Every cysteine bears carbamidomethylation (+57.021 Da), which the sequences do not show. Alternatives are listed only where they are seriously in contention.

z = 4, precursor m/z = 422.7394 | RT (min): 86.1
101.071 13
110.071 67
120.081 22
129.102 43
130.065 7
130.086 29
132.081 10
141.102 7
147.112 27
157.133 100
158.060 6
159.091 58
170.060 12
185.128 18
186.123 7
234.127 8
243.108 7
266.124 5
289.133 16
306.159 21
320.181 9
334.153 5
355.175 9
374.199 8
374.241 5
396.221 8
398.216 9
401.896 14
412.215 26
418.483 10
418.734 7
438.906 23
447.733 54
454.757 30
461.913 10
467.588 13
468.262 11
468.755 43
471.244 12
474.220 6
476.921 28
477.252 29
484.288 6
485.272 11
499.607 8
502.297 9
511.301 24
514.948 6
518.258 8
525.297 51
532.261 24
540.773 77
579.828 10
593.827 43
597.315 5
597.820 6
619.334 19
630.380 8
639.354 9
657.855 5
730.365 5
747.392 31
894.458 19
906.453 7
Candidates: {"RYREFAILHQNLK": 0.99}
Formula: C77H122N24O19 | Calculated mass: 1686.9318 Da | Mass error: -2.0 ppm | Matched intensity: 42% | Bonds covered: 7 of 12 | Species: Homo sapiens | Neutral mass: 1686.928 Da | Order not shown by the fragments: R1-A6
Annotation: 110.07: imm(H), 525.30: b8++, 593.83: b9++, 129.10: y1-H2O, 468.76: b7++, 130.09: y1-NH3, 477.25: b11+++ iso1, 476.92: b11+++, 147.11: y1, 412.22: b6++, 438.91: b10+++, 120.08: imm(F), 101.07: imm(Q), 485.27: y4-NH3, 418.48: p-NH3++++, 639.35: y5, 502.30: y4, 320.18: y5++, 396.22: b9+++, 418.73: p-NH3++++ iso1, 484.29: y4-H2O, 657.86: b10++, 374.24: y3

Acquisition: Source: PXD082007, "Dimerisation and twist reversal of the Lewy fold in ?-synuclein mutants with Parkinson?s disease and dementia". Sample from Homo sapiens. Recorded for this sample: material: brain; extract: sarkosyl-insoluble fraction; method: label-free LC-MS/MS, Q Exactive Plus. Enzyme: trypsin. The peptide ions were fragmented by HCD.